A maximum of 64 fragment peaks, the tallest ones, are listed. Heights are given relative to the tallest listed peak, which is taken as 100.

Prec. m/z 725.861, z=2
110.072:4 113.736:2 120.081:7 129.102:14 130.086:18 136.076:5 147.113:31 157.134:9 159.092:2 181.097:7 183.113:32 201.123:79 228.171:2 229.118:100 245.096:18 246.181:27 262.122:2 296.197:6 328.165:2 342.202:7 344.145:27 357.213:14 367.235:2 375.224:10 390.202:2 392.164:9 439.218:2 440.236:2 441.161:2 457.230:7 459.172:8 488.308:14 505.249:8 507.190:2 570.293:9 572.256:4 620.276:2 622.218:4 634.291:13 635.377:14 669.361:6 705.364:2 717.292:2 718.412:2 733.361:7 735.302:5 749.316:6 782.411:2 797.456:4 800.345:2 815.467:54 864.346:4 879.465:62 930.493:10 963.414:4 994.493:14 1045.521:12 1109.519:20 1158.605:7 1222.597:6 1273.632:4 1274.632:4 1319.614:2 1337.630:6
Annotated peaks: y1 = 147.113, y2 = 246.181, y3 = 375.224, y4 = 488.308, y5 = 635.377, y6 = 782.411, y7 = 879.465, y7++ = 440.236, y8 = 994.493, y9 = 1109.519, y10 = 1222.597, y11 = 1337.630, b2 = 229.118, b3 = 342.202, b4 = 457.230, b5 = 572.256, b8 = 963.414, y1-H2O = 129.102, y1-NH3 = 130.086, y2-H2O = 228.171, y3-H2O = 357.213, y6-CH4SO = 718.412, y7-CH4SO = 815.467, y8-CH4SO = 930.493, y9-CH4SO = 1045.521, y10-CH4SO = 1158.605, y11-CH4SO = 1273.632, y11-H2O = 1319.614, b4-H2O = 439.218, a2 = 201.123, internal PM[+15.9949] = 245.096, internal DLD = 344.145, internal FLE = 390.202, internal PM[+15.9949]F = 392.164, internal DLDD = 459.172, internal PM[+15.9949]FL = 505.249, internal DPM[+15.9949]F = 507.190, internal PM[+15.9949]FLE = 634.291, internal PM[+15.9949]FLEV = 733.361, imm F = 120.081, y11-CH4SO iso1 = 1274.632
Ranked matches:
- LDLDDPM[+15.9949]FLEVK (99%)
PTMs: oxidation on M7
Calculated mass: 1449.7061 Da
Explained intensity: 85%
Stretches of unproven order: none

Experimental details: Cleavage enzyme: trypsin. The mass spectrometer was Q Exactive.